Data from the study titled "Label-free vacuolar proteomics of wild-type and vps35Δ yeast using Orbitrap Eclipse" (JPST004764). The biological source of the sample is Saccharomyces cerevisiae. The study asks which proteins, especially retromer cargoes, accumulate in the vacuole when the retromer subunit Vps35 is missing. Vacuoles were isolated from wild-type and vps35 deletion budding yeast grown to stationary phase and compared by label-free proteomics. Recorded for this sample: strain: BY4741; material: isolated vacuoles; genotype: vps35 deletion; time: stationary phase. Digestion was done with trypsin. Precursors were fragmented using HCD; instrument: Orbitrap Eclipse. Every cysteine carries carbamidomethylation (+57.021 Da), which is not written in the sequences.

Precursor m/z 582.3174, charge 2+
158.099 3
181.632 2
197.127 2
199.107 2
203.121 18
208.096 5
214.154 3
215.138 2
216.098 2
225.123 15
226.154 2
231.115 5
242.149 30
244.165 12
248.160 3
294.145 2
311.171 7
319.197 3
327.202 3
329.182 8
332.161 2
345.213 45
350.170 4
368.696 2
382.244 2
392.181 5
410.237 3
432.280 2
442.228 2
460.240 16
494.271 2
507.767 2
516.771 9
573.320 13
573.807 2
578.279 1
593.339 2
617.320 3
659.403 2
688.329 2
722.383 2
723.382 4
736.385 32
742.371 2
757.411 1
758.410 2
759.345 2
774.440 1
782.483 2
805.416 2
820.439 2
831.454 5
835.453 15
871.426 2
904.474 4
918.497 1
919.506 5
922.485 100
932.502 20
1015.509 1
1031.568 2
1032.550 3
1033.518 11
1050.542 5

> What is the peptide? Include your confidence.
LQSVYIDPTK
Probability correct: 0.99

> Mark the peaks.
y8 922.485
y3 345.213
y6 736.385
b2 242.149
y4 460.240
b2-NH3 225.123
y7 835.453
y5 573.320
y9-NH3 1033.518
y9-H2O 2+ 516.771
b3 329.182
b3-H2O 311.171
y9 1050.542
internal YID 392.181
y8-H2O 904.474
internal SVY 350.170
b4-H2O 410.237
y2 248.160
y3-H2O 327.202
a2 214.154
prec-NH3 2+ 573.807
y6 2+ 368.696
internal QS 216.098
y4-H2O 442.228
internal PT 199.107
Another precursor seems to contribute: MVTGDNILTAK (2+), giving b2 231.115, y3 319.197, b3 332.161, y4 432.280, y6 659.403, y8 831.454, y9 932.502, y10 1031.568